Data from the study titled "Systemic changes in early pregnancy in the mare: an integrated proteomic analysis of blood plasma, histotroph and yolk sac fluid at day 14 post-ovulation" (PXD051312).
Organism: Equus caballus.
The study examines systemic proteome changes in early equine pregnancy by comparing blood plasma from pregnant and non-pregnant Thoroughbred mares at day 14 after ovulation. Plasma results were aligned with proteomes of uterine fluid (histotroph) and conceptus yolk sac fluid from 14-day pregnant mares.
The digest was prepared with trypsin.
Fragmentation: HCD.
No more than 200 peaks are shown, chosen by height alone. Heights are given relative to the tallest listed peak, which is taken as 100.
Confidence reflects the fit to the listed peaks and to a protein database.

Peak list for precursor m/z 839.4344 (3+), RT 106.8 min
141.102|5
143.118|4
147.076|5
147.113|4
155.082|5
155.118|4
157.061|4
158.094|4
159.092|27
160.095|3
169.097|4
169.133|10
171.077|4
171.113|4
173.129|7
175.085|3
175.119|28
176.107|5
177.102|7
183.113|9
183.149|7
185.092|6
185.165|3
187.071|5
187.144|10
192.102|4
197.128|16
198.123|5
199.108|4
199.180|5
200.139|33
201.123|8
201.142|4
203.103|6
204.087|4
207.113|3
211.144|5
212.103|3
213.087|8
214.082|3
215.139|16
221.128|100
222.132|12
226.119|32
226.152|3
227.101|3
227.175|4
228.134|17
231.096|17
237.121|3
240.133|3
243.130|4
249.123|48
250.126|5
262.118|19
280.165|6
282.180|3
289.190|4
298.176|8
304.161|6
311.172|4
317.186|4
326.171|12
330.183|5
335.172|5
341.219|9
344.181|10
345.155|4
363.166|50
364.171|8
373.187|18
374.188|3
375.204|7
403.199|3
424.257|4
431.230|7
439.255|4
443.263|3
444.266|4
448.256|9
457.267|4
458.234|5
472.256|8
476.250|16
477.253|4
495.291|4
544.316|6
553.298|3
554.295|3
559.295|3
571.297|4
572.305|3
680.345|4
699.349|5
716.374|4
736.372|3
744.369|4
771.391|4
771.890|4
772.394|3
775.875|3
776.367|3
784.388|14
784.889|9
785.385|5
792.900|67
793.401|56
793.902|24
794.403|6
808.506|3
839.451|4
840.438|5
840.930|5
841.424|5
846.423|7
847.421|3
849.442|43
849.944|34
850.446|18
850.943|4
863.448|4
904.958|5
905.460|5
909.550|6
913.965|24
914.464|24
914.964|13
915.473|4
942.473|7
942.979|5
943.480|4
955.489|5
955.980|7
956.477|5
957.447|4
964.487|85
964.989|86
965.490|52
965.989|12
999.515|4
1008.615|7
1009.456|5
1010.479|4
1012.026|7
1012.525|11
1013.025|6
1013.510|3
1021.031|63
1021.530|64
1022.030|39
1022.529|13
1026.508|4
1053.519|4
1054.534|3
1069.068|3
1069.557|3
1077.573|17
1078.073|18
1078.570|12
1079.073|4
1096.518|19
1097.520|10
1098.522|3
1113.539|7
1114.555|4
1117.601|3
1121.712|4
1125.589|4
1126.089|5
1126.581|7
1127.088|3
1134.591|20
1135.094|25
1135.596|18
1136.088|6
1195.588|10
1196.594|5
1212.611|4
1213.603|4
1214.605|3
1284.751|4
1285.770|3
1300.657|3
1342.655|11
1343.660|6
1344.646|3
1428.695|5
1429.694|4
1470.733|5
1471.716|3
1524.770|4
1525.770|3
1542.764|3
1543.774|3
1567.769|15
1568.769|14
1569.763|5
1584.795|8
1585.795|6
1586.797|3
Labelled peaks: 221.128 [a2], 964.989 [y15++ iso1], 964.487 [y15++], 792.900 [y12++], 1021.530 [y16++ iso1], 1021.031 [y16++], 793.401 [y12++ iso1], 965.490 [y15++ iso2], 363.166 [b3], 249.123 [b2], 849.442 [y13++], 1022.030 [y16++ iso2], 849.944 [y13++ iso1], 200.139 [int(NL-CO)], 226.119 [int(PQ)], 175.119 [y1], 1135.094 [y18++ iso1], 793.902 [y12++ iso2], 914.464 [y14++ iso1], 913.965 [y14++], 1134.591 [y18++], 1096.518 [y8-NH3], 262.118 [int(FN)], 1078.073 [y17++ iso1], 1135.596 [y18++ iso2], 850.446 [y13++ iso2], 373.187 [int(PQF)], 1077.573 [y17++], 228.134 [int(NL)], 231.096 [int(TE)], 215.139 [int(LT)], 197.128 [int(LT-H2O)], 476.250 [b4], 1567.769 [y12-NH3], 784.388 [y12-NH3++], 1568.769 [y12-NH3 iso1], 914.964 [y14++ iso2], 1022.529 [y16++ iso3], 965.989 [y15++ iso3], 326.171 [int(LTE-H2O)], 1078.570 [y17++ iso2], 222.132 [a2 iso1], 1012.525 [y16-H2O++ iso1], 1342.655 [y10-NH3], 187.144 [int(LT-CO)], 1097.520 [y8-NH3 iso1], 1195.588 [y9-NH3], 344.181 [int(LTE)], 341.219 [int(NLL)], 784.889 [y12-NH3++ iso1], 448.256 [a4], 1584.795 [y12], 213.087 [int(TE-H2O)], 472.256 [int(PQFV)], 364.171 [b3 iso1], 846.423 [y6-NH3], 1012.026 [y16-H2O++], 375.204 [int(FNL)], 1113.539 [y8], 1126.581 [y18-H2O++ iso2], 183.149 [int(LP-CO)], 955.980 [y15-NH3++], 1013.025 [y16-H2O++ iso2], 1585.795 [y12 iso1], 203.103 [int(TE-CO)], 304.161 [y2], 1136.088 [y18++ iso3], 1343.660 [y10-NH3 iso1], 794.403 [y12++ iso3], 250.126 [b2 iso1], 1569.763 [y12-NH3 iso2], 1126.089 [y18-H2O++ iso1], 904.958 [y14-H2O++], 1196.594 [y9-NH3 iso1], 199.180 [int(LL-CO)], 785.385 [y12-NH3++ iso2], 956.477 [y15-NH3++ iso1], 905.460 [y14-H2O++ iso1], 458.234 [b4-H2O], 198.123 [int(PQ-CO)], 335.172 [a3], 211.144 [int(LP)], 699.349 [y5-NH3], 955.489 [y15-H2O++], 1026.508 [y7], 571.297 [y4-NH3], 158.094 [y1-NH3], 680.345 [y10++], 345.155 [b3-H2O], 850.943 [y13++ iso3], 1079.073 [y17++ iso3], 716.374 [y5], 227.175 [int(LL)], 915.473 [y14++ iso3], 863.448 [y6], 1125.589 [y18-H2O++], 1212.611 [y9], 477.253 [b4 iso1], 457.267 [int(LLTE)], 744.369 [y11++], 201.142 [int(NL-CO) iso1], 572.305 [y4-NH3 iso1], 1127.088 [y18-H2O++ iso3], 374.188 [int(PQF) iso1], 847.421 [y6-NH3 iso1], 1098.522 [y8-NH3 iso2], 1586.797 [y12 iso2]
Candidate peptides: {"TFNLLTELPQFVSYFQQRER": 0.99}
Mods: none | Molecular formula: C116H174N30O33 | Theoretical neutral mass: 2515.2860 Da | Explained intensity: 80% | Source protein: Tubulin tyrosine ligase like 12 (TTLL12, F6WRP1) | Location: 404-423